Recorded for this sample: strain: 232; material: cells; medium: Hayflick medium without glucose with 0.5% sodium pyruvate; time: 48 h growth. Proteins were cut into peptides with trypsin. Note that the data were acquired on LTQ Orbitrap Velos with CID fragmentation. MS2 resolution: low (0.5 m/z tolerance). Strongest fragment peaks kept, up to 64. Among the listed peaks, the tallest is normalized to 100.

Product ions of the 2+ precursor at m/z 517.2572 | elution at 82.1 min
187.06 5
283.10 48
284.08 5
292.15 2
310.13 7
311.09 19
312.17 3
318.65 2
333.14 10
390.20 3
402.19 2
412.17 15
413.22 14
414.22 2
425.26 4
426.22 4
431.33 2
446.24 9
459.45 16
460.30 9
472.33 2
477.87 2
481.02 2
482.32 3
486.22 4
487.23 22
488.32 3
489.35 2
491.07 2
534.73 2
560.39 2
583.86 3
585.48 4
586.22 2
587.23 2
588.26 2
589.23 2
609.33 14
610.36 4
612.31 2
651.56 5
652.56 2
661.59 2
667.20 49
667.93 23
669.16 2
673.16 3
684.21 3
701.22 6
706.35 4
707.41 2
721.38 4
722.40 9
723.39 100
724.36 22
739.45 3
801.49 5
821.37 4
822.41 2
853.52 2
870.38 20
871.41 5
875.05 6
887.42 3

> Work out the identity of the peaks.
283.10 = a2, 311.09 = b2, 333.14 = y2, 425.26 = b3, 446.24 = y3, 588.26 = b4, 609.33 = y4, 610.36 = y4 13C, 684.21 = b5-NH3, 701.22 = b5, 706.35 = y5-NH3, 707.41 = y5-NH3 13C, 723.39 = y5, 724.36 = y5 13C, 870.38 = y6, 871.41 = y6 13C, 887.42 = b6

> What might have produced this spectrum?
YFNYLWK 90%

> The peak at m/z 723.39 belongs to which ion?
At m/z 723.39: y5, corresponding to the last 5 residues (NYLWK), charge 1+.

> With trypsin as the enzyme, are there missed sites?
No, none.